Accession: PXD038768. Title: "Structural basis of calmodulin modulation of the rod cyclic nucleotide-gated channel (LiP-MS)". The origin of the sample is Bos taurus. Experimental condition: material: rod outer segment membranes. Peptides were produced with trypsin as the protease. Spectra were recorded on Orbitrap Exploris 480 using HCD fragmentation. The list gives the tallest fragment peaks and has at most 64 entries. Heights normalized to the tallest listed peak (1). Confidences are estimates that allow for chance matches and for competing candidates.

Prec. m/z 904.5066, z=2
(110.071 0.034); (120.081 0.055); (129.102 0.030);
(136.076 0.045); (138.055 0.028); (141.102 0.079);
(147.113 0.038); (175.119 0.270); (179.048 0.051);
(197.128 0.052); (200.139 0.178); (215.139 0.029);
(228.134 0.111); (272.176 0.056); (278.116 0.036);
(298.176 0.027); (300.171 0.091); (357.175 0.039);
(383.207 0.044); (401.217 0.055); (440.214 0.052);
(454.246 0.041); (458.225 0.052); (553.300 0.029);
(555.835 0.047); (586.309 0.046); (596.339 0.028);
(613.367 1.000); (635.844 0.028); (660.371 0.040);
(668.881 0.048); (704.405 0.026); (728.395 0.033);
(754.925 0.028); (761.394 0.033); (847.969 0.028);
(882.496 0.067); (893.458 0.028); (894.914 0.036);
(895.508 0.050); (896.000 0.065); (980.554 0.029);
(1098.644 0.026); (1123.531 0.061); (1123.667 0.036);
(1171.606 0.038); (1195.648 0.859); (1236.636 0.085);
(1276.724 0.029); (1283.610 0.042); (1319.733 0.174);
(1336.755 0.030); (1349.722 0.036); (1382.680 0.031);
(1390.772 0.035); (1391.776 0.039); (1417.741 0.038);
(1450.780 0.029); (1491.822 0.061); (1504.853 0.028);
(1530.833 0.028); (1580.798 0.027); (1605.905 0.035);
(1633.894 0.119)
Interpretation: LWTAPELLRDPVLER - secure
Modifications: none
Mass error: -0.3 ppm
Explained intensity: 67%
Cleavages seen: 10 of 14
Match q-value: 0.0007
Taxon: Bos taurus
Measured neutral mass: 1806.999 Da
Peptide ends: one end was not made by the enzyme
Identified fragments: 175.12 -> y(1) | 613.37 -> y(5) | 728.40 -> y(6) | 555.84 -> y(9) 2+ | 1336.76 -> y(11) | 668.88 -> y(11) 2+ | 704.41 -> y(12) 2+ | 754.93 -> y(13) 2+ | 847.97 -> y(14) 2+ | 300.17 -> b(2) | 401.22 -> b(3) | 1195.65 -> b(10) | 1391.78 -> b(12) | 1504.85 -> b(13) | 1633.89 -> b(14) | 596.34 -> y(5)-NH3 | 980.55 -> y(8)-NH3 | 1319.73 -> y(11)-NH3 | 660.37 -> y(11)-NH3 2+ | 1390.77 -> y(12)-NH3 | 1491.82 -> y(13)-NH3 | 383.21 -> b(3)-H2O | 454.25 -> b(4)-H2O | 272.18 -> a(2) | 1605.91 -> a(14) | 895.51 -> precursor-H2O 2+ | 896.00 -> precursor-NH3 2+ | 197.13 -> internal PV